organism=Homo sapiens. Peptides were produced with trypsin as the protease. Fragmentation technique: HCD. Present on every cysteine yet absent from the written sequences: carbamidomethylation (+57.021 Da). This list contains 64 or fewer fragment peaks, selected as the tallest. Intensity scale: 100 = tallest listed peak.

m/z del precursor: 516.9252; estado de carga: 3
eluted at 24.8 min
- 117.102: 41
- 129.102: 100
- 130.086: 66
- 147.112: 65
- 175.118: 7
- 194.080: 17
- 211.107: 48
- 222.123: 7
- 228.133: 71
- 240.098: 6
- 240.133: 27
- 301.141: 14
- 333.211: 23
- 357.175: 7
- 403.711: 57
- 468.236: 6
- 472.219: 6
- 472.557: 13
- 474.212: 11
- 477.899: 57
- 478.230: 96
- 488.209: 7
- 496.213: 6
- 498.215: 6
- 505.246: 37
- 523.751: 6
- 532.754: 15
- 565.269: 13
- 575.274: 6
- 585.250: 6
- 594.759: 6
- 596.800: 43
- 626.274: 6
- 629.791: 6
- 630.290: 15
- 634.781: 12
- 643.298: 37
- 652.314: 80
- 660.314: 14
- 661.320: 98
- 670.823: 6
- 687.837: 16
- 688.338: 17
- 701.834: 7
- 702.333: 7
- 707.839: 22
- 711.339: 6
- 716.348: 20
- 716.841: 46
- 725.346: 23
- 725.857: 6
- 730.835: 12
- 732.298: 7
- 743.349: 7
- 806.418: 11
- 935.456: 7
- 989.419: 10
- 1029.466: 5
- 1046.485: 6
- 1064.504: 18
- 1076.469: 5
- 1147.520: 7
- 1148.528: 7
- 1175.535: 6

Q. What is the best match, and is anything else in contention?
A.
1. VQEKEEGRMESVK (confidence 99%)

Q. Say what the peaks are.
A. 129.10: y1-H2O | 130.09: y1-NH3 | 147.11: y1 | 211.11: b2-NH3 | 228.13: b2 | 333.21: y3 | 357.18: b3 | 403.71: y7²⁺ | 468.24: y8²⁺ | 474.21: internal EGRM | 523.75: y9-H2O²⁺ | 532.75: y9²⁺ | 596.80: y10²⁺ | 643.30: b11-H2O²⁺ | 652.31: y11-H2O²⁺ | 661.32: y11²⁺ | 701.83: b12²⁺ | 702.33: b12²⁺ iso1 | 716.35: y12-H2O²⁺ | 716.84: y12-NH3²⁺ | 725.35: y12²⁺ | 743.35: b6 | 806.42: y7 | 935.46: y8 | 1046.49: y9-H2O | 1064.50: y9

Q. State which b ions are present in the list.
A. b2, b3, b6 and b12.

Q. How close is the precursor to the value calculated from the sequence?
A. Theoretical m/z = 516.9277, thus error = -4.9 ppm.